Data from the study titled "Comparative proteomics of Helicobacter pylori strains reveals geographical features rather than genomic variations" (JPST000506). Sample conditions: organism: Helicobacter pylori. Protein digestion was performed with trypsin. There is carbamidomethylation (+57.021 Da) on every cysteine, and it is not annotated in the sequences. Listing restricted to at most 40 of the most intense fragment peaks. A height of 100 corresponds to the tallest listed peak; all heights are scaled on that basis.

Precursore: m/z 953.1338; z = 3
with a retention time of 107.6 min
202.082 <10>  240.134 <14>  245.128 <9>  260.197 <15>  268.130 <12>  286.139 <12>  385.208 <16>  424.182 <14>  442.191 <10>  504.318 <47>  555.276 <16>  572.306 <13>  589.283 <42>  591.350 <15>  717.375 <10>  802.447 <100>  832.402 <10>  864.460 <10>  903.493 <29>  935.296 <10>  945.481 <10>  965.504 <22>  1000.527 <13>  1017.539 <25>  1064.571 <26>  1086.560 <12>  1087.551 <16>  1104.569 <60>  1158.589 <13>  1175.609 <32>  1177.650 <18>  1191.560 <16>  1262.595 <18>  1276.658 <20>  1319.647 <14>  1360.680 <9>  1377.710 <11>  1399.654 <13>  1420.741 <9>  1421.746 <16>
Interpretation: GSLSNLNN(+0.98)TYNSITTTASNTPNSPFLK (doubtful, 25%) / GSLSNLN(+0.98)NTYNSITTTASNTPNSPFLK (doubtful, 25%) / GSLSNLNNTYN(+0.98)SITTTASNTPNSPFLK (doubtful, 25%) / GSLSN(+0.98)LNNTYNSITTTASNTPNSPFLK (doubtful, 10%) / other (doubtful, 15%)
The site of the modification is ambiguous.
Marked peaks (top candidate): 202.082: int. SN; 240.134: b3-18; 245.128: int. PF; 260.197: y2; 442.191: b5-17; 504.318: y4; 555.276: b6-17; 572.306: b6; 591.350: y5; 802.447: y7; 903.493: y8; 1017.539: y9; 1087.551: y10-17; 1104.569: y10; 1158.589: y11-17; 1175.609: y11; 1276.658: y12; 1360.680: y13-17; 1377.710: y13